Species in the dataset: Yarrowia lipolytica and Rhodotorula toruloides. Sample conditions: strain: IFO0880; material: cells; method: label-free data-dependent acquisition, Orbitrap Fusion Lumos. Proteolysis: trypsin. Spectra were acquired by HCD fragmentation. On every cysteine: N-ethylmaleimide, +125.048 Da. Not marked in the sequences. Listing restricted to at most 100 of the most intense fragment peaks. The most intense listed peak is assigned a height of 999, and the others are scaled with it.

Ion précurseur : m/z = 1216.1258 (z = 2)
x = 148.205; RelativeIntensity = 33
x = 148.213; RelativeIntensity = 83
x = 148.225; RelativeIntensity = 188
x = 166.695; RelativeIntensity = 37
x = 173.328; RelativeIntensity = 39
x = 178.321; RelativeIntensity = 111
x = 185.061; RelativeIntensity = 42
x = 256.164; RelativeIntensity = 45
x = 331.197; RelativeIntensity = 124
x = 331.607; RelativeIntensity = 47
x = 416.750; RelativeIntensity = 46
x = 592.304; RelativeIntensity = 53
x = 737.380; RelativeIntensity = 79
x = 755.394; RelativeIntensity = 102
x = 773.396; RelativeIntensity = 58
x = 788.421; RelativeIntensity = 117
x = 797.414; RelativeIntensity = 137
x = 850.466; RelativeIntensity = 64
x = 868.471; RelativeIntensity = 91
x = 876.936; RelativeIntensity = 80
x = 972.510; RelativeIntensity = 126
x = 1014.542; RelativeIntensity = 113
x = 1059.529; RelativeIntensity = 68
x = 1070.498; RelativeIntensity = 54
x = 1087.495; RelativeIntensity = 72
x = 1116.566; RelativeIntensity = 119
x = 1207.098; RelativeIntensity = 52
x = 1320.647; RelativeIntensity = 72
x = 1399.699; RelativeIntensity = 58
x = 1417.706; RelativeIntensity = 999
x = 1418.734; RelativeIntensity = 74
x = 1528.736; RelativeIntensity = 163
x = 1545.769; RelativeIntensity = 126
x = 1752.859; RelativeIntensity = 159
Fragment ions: 331.20 is y3, 592.30 is y5, 788.42 is y7, 972.51 is y9, 1059.53 is y10, 1116.57 is y11, 1320.65 is y13, 1417.71 is y14, 1545.77 is y15, 256.16 is b3, 773.40 is b8, 1014.54 is b10, 1399.70 is y14-H2O, 1528.74 is y15-NH3, 755.39 is b8-H2O, 868.47 is b9-H2O, 1207.10 is precursor-H2O++
Top hit: LAALETSSIQPGFGSPSPVNFPSK (highly likely, 90%)
Mods: none; Elemental formula: C110H171N27O35; Precursor error: -2.5 ppm; Cleavages seen: 11 of 23; Order taken from the database: L1-A3, L4-S8, G12-F13, P16-S17, P18-V19, N20-F21, P22-K24